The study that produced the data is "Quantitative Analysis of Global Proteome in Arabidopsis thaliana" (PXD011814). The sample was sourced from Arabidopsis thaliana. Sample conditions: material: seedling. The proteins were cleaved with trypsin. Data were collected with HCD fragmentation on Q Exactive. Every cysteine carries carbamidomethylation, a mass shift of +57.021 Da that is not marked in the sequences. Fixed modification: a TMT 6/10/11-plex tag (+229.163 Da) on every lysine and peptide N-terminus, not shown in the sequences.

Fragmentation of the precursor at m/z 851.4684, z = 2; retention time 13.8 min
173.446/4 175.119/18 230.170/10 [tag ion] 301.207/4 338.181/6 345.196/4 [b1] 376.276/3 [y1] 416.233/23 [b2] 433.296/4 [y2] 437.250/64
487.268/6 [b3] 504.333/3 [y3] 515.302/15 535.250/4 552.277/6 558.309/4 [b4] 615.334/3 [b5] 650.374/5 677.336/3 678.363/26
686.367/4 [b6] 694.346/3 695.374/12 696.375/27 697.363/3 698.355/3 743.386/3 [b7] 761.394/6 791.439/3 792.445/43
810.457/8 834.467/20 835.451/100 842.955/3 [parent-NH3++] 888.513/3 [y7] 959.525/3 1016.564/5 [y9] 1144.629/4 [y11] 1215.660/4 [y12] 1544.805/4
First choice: DAAAGAGAGAQQAGK
Certainty: high, 99%
Chemical formula: C65[13C]8H122N20[15N]2O24; Monoisotopic mass: 1700.9211 Da; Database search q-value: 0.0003; Measured neutral mass: 1700.922 Da; Order taken from the database: G9-Q12